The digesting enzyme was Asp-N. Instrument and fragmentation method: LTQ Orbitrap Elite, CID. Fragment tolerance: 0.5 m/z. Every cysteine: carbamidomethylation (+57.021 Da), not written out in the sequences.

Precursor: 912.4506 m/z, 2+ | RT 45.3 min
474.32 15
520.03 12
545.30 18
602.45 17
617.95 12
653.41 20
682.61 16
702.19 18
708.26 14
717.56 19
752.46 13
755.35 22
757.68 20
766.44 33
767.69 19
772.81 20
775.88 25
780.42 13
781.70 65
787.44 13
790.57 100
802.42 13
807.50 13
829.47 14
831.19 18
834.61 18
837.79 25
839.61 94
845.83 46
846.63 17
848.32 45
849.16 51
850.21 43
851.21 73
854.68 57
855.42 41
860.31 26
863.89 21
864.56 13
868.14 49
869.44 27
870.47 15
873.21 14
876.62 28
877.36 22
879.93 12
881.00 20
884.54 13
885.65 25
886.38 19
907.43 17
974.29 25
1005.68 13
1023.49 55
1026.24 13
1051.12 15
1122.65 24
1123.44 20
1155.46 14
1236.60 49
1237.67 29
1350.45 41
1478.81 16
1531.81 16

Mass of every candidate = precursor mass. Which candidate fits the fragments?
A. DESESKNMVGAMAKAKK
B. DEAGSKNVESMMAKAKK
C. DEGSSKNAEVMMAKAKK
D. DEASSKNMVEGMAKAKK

Candidate B, DEAGSKNVESMMAKAKK.

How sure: confident
Ion assignments:
| m/z | ion |
|---|---|
| 474.32 | y_4 |
| 545.30 | y_5 |
| 702.19 | b_7 |
| 790.57 | y_15 2+ |
| 807.50 | y_7 |
| 839.61 | b_16 2+ |
| 855.42 | y_16 2+ |
| 877.36 | y_8-NH3 |
| 1023.49 | y_9 |
| 1122.65 | y_10 |
| 1236.60 | y_11 |
| 1237.67 | y_11 M+1 |
| 1350.45 | b_13 |
| 1478.81 | b_14 |